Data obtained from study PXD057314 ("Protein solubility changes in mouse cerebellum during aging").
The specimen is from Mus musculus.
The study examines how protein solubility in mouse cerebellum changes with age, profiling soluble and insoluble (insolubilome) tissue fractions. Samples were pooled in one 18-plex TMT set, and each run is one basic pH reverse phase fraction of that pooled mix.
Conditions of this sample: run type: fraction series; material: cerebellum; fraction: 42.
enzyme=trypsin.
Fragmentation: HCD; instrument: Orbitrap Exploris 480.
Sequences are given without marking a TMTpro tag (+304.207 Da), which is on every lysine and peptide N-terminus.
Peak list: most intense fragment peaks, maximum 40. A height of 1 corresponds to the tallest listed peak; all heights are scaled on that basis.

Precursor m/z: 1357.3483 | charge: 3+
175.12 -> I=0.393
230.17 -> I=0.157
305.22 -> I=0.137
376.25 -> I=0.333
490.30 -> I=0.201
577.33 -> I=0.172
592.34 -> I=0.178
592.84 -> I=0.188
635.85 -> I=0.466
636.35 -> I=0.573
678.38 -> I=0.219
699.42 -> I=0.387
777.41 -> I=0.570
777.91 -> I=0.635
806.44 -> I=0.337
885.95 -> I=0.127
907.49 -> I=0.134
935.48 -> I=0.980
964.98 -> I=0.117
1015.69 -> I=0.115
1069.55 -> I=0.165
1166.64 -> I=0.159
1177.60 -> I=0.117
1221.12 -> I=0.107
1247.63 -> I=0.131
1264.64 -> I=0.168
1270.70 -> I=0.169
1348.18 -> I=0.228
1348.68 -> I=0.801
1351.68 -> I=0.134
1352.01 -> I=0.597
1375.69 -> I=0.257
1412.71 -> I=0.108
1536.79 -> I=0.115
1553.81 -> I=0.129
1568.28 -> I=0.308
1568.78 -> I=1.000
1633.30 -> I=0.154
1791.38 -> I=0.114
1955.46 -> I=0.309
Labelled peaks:
y1: 175.12
y7: 699.42
y12²⁺: 592.34
y13: 1270.70
y13²⁺: 635.85
y16: 1553.81
y16²⁺: 777.41
y22²⁺: 1069.55
y29²⁺: 1348.18
y33²⁺: 1568.28
b1: 376.25
b2: 490.30
b3: 577.33
b4: 678.38
b5: 806.44
b6: 935.48
b9: 1247.63
b10: 1375.69
y12-NH3: 1166.64
y16-NH3: 1536.79
a6: 907.49
precursor-NH3³⁺: 1351.68
cleaved tag: 305.22
y12²⁺ M+1: 592.84
y13²⁺ M+1: 636.35
y16²⁺ M+1: 777.91
precursor-NH3³⁺ M+1: 1352.01
y33²⁺ M+1: 1568.78
Assignment: ANSTQEPSQQPASSGASPLSASEGPESPGSSRPSVAGLR - 0.90
PTMs: only the fixed ones
Molecular formula: C161[13C]7H274N50[15N]2O65
Monoisotopic mass: 4068.9909 Da
Precursor error: +7.9 ppm
Share of listed intensity explained: 80%
Cleavages seen: 14 of 38
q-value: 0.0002
Neutral mass: 4069.023 Da
Order taken from the database: P7-Q9, P11-S17, P18-E23, G24-E26, P28-R32, P33-L38